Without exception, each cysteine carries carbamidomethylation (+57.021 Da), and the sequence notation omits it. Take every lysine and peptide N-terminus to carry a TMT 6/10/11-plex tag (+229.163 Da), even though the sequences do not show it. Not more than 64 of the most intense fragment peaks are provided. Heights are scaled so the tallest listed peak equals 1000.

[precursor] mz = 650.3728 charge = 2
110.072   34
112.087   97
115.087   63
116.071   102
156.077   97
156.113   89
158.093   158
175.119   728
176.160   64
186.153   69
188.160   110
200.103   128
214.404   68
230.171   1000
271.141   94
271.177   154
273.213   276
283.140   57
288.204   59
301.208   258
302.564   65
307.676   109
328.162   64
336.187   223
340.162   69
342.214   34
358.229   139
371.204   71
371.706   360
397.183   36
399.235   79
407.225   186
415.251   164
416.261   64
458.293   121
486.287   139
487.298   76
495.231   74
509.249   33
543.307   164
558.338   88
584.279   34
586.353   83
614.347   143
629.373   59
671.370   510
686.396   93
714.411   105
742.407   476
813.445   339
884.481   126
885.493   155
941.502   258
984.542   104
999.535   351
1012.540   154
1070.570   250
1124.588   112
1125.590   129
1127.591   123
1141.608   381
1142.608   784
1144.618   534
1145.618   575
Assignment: AGGAGAGAAAGALR
Estimated confidence: 99%
Close rivals: none in contention
Mods: only the fixed ones; Molecular formula: C51[13C]4H95N18[15N]O17; Error: +4.0 ppm; Explained intensity: 58%; Backbone bonds with an ion: 13 of 13; Protein match: Ryanodine receptor 1 (Ryr1, E9PZQ0); Taxon: Mus musculus; Observed mass: 1298.731 Da; Order not shown by the fragments: none
What each peak is: y1 = 175.12; y2 = 288.20; y4 = 416.26; y5 = 487.30; y6 = 558.34; y7 = 629.37; y8 = 686.40; y11 = 885.49; y13 = 999.54; b1 = 301.21; b2 = 358.23; b3 = 415.25; b4 = 486.29; b5 = 543.31; b6 = 614.35; b7 = 671.37; b8 = 742.41; b9 = 813.45; b10 = 884.48; b11 = 941.50; b12 = 1012.54; y1-NH3 = 158.09; y2-NH3 = 271.18; y3-NH3 = 342.21; y4-NH3 = 399.24; a1 = 273.21; a4 = 458.29; a6 = 586.35; a8 = 714.41; a12 = 984.54; int AGA = 200.10; int AGAA = 271.14; imm(R-NH3) = 112.09; tag ion = 230.17

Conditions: Sample origin: Mus musculus. Sample details: material: skeletal muscle. Protease for the digest: trypsin. Run on Q Exactive HF.